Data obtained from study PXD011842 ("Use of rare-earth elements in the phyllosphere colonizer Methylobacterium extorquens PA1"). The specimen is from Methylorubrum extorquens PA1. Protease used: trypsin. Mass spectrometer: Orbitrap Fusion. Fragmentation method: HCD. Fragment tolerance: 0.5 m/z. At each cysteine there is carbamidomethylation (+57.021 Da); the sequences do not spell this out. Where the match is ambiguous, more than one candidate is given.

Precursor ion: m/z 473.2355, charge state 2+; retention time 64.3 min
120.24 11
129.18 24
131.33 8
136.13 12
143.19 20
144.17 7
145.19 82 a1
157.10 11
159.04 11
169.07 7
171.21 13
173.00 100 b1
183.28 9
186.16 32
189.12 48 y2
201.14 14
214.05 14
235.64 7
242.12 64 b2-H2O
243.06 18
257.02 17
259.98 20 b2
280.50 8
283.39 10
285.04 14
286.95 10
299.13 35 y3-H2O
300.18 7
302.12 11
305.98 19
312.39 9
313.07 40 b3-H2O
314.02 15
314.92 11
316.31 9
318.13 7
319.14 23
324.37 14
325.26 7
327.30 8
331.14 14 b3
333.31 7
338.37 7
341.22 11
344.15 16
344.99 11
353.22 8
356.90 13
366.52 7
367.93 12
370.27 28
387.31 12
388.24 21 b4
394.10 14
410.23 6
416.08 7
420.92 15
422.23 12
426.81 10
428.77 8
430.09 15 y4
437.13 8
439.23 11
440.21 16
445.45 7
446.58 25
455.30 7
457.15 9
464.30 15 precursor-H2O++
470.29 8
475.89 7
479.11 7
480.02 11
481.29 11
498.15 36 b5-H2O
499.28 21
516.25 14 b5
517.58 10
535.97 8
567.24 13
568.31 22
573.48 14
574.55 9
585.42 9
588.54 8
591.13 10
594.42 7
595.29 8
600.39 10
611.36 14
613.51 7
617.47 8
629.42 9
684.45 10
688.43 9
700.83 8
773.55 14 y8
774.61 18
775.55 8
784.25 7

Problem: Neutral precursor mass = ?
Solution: Applying (m/z − 1.00728) × 2 yields 944.456 Da.

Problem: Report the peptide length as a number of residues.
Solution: A total of 9 residues.

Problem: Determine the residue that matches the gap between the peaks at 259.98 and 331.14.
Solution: For a gap of 71.16, the match is alanine (A), with residue mass 71.04.

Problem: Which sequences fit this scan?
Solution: [Carbamyl]-ESAGQLQVA 0.90

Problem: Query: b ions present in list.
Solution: b1, b2, b3, b4 and b5.

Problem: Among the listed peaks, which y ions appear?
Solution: y2, y4 and y8.

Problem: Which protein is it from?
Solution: Cold-shock DNA-binding domain protein (TK0001_4950, A0A2N9AW19), residues 188 to 196; number of other genes with the same peptide: 1.